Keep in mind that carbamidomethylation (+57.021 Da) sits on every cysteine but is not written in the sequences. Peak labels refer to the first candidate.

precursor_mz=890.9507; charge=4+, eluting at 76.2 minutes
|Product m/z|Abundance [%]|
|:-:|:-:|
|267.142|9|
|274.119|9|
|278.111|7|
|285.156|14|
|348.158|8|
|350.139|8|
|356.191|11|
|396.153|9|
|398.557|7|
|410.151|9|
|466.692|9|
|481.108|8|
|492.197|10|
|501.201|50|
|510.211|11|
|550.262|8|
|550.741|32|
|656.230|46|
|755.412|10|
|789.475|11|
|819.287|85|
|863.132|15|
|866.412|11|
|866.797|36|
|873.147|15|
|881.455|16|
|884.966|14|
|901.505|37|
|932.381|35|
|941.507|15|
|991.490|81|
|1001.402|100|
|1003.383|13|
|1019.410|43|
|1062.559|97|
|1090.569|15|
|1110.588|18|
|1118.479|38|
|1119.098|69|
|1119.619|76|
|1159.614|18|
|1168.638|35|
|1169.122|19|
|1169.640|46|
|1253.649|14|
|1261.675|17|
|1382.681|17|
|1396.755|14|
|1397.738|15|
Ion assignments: {"int. LNQ": 356.19, "y13(2+)": 755.41, "y15(2+)": 884.97, "y8": 901.51, "y16(2+)": 941.51, "y18(2+)": 1062.56, "y19-NH3(2+)": 1110.59, "y19(2+)": 1119.10, "y20(2+)": 1168.64, "y22(2+)": 1261.68, "y12": 1396.76}
Candidate sequences:
- (+43.01)-M(+15.99)PCAEDYLSVVLNQLCVLHEKTPVSDRVTK	90%
Modified residues: carbamylation on the N-terminus and oxidation on M1
Chemical formula: C152H250N42O50S3
Mass error: +7.4 ppm
Protein: Albumin (ALB, P02768)
Residues: 470-499
Organism: Homo sapiens
Observed mass: 3559.774 Da
Order not fixed by the main ion series: M1-L8, S9-V10, N13-Q14, C16-V17, H19-T22, P23-K30

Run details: Taxonomy: Homo sapiens. The sample: material: urine; method: MStern blot, Q Exactive, 75 min gradient, DDA. Digestion: trypsin. Peptide fragmentation: HCD.